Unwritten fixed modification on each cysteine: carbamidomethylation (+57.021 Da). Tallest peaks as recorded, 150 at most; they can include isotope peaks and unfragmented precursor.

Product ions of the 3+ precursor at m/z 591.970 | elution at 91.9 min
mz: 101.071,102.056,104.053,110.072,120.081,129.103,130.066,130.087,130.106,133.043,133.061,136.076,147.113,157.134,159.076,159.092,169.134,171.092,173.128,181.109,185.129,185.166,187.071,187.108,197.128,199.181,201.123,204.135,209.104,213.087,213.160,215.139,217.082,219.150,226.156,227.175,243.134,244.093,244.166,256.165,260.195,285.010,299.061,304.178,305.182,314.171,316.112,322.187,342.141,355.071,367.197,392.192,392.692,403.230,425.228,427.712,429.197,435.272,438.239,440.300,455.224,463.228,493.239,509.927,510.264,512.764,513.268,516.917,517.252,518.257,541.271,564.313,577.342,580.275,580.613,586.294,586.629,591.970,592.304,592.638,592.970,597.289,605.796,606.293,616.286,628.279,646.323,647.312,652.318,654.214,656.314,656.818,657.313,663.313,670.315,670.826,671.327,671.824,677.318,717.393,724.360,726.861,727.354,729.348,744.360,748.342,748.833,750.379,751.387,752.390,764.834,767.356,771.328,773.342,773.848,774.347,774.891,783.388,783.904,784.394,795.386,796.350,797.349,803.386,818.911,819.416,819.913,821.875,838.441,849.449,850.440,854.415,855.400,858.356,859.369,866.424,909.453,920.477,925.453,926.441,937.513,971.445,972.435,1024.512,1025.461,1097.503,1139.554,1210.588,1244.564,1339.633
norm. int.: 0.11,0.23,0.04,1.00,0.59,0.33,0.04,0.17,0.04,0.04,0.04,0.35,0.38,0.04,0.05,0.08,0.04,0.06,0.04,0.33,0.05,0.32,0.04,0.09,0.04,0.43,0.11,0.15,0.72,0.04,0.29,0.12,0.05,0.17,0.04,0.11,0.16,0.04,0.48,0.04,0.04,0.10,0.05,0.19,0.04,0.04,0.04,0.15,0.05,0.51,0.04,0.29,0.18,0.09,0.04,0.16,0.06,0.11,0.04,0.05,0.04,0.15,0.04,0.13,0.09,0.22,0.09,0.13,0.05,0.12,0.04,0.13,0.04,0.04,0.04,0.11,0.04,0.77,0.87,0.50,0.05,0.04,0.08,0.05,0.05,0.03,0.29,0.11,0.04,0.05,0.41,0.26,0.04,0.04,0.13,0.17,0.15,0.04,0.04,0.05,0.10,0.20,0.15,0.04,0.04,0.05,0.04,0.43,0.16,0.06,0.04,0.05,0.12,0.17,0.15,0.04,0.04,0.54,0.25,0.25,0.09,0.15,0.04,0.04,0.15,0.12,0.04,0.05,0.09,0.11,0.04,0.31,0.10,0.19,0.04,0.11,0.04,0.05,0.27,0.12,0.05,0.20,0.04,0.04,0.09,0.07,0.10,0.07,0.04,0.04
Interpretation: HALLEADVAAHQDRID
Confidence: 0.99
Lower-ranked matches: nothing close
Formula: C75H120N24O26 | Monoisotopic mass: 1772.8806 Da | Share of listed intensity explained: 54% | Protein: Spectrin alpha chain, non-erythrocytic 1 (SPTAN1, Q13813) | Position in protein: 720-735 | Observed mass: 1772.888 Da
Explained peaks: imm Q = 101.071, imm E = 102.056, imm H = 110.072, internal AL-CO = 157.134, internal AD-CO = 159.076, a2 = 181.109, internal AL = 185.129, internal AD = 187.071, internal LL-CO = 199.181, b2 = 209.104, internal LE-CO = 215.139, internal LL = 227.175, internal LE = 243.134, internal QD = 244.093, b3-H2O = 304.178, b3-H2O iso1 = 305.182, internal LEA = 314.171, internal EAD = 316.112, b3 = 322.187, y6²⁺ = 392.192, y6²⁺ iso1 = 392.692, y3 = 403.230, b8²⁺ = 425.228, y7²⁺ = 427.712, internal LEAD = 429.197, b4 = 435.272, y8²⁺ = 463.228, y9²⁺ = 512.764, y9²⁺ iso1 = 513.268, y4 = 518.257, b5 = 564.313, precursor-NH3³⁺ = 586.294, precursor-NH3³⁺ iso1 = 586.629, precursor³⁺ = 591.970, precursor³⁺ iso1 = 592.304, precursor³⁺ iso2 = 592.638, precursor³⁺ iso3 = 592.970, y11-NH3²⁺ = 597.289, y11²⁺ = 605.796, y11²⁺ iso1 = 606.293, y5 = 646.323, y12²⁺ = 670.315, y13²⁺ = 726.861, b7 = 750.379, b7 iso1 = 751.387, b7 iso2 = 752.390, y14-NH3²⁺ = 774.891, y6 = 783.388, y6 iso1 = 784.394, y15²⁺ = 818.911, y15²⁺ iso1 = 819.416, y15²⁺ iso2 = 819.913, b8 = 849.449, y7 = 854.415, b9 = 920.477, y8 = 925.453, y9 = 1024.512, y10 = 1139.554, y11 = 1210.588, y12 = 1339.633

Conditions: The material is from Homo sapiens. Experimental condition: material: colorectal tissue, microdissected cells (FFPE); clinical group: adenoma. The experiment used HCD for fragmentation.